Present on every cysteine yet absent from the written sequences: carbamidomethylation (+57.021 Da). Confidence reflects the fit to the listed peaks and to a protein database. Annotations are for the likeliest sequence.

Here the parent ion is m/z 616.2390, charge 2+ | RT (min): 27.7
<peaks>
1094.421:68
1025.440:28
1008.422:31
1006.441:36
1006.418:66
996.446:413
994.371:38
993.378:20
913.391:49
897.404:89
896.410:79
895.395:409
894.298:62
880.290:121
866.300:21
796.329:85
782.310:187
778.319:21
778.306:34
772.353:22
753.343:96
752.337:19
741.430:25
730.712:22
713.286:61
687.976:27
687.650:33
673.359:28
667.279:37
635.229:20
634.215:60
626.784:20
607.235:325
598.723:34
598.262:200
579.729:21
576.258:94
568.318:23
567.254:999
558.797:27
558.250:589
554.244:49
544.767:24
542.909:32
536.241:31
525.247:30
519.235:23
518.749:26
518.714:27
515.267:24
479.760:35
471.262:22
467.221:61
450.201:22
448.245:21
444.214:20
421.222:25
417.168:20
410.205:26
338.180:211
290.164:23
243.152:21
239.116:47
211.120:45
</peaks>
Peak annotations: 338.180 is y2 +YR | 467.221 is y3 +E | 598.262 is y4 +M | 713.286 is y5 +D | 880.290 is y6 +S(ph) | 993.378 is y7 +L | 1094.421 is y8 +T | 239.116 is b2 +HT | 634.215 is b5 +LS(ph)D | 894.298 is b7 +ME | 450.201 is y3-NH3 | 782.310 is y6-H3PO4 | 895.395 is y7-H3PO4 | 996.446 is y8-H3PO4 | 421.222 is b4-H3PO4 | 536.241 is b5-H3PO4 | 667.279 is b6-H3PO4 | 796.329 is b7-H3PO4 | 211.120 is a2 | 866.300 is a7 | 567.254 is prec-H3PO4++ | 607.235 is prec-H2O++
Candidate: HTLS(ph)DMEYR
Estimated probability: 99%
PTMs: phosphorylation on S4
Precursor mass error: -8.6 ppm
Matched intensity: 64%
Backbone bonds with an ion: 7 of 8
Protein match: Protein POF1B (POF1B, Q8WVV4)
Position in protein: 410-418
Species: Homo sapiens
Neutral mass: 1230.463 Da

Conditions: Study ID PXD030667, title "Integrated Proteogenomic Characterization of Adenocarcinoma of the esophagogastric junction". Organism of origin: Homo sapiens. Cleavage enzyme: trypsin. Mass spectrometer used: autoflex.